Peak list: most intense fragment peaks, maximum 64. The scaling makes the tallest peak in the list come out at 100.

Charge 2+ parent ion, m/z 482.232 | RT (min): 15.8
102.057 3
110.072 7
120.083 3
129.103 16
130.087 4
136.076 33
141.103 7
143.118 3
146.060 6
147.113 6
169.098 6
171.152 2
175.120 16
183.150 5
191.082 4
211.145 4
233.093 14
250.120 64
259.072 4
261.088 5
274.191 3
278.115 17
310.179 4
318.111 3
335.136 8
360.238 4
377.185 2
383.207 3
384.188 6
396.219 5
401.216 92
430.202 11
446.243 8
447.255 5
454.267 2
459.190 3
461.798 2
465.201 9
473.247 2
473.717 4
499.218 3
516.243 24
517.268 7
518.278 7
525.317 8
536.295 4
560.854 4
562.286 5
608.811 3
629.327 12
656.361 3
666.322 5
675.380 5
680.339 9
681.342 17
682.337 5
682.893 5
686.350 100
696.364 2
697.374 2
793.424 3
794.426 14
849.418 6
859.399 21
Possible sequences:
#1 NYGIDPER (99%)
PTMs: none | Calculated monoisotopic mass: 962.4458 Da | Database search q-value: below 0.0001 | Organism: Methanococcus maripaludis | Precursor neutral mass: 962.449 Da | Order taken from the database: P6-E7
Fragment matches:
102.057 3 immonium E
110.072 7 ?
120.083 3 ?
129.103 16 ?
130.087 4 ?
136.076 33 immonium Y
141.103 7 ?
143.118 3 ?
146.060 6 ?
147.113 6 ?
169.098 6 ?
171.152 2 ?
175.120 16 y1
183.150 5 ?
191.082 4 ?
211.145 4 ?
233.093 14 ?
250.120 64 a2
259.072 4 ?
261.088 5 b2-NH3
274.191 3 ?
278.115 17 b2
310.179 4 ?
318.111 3 b3-NH3
335.136 8 b3
360.238 4 ?
377.185 2 ?
383.207 3 y3-H2O
384.188 6 y3-NH3
396.219 5 ?
401.216 92 y3
430.202 11 ?
446.243 8 ?
447.255 5 ?
454.267 2 ?
459.190 3 ?
461.798 2 ?
465.201 9 ?
473.247 2 ?
473.717 4 prec-NH3^2+
499.218 3 y4-NH3
516.243 24 y4
517.268 7 ?
518.278 7 ?
525.317 8 ?
536.295 4 ?
560.854 4 ?
562.286 5 ?
608.811 3 ?
629.327 12 y5
656.361 3 ?
666.322 5 ?
675.380 5 ?
680.339 9 ?
681.342 17 ?
682.337 5 ?
682.893 5 ?
686.350 100 y6
696.364 2 ?
697.374 2 ?
793.424 3 ?
794.426 14 ?
849.418 6 y7
859.399 21 ?

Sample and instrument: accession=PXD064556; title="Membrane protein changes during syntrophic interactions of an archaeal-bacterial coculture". Species listed for the study: Nitratidesulfovibrio vulgaris str. Hildenborough and Methanococcus maripaludis S2. Digestion was done with trypsin. Acquired on Orbitrap Exploris 480 with HCD.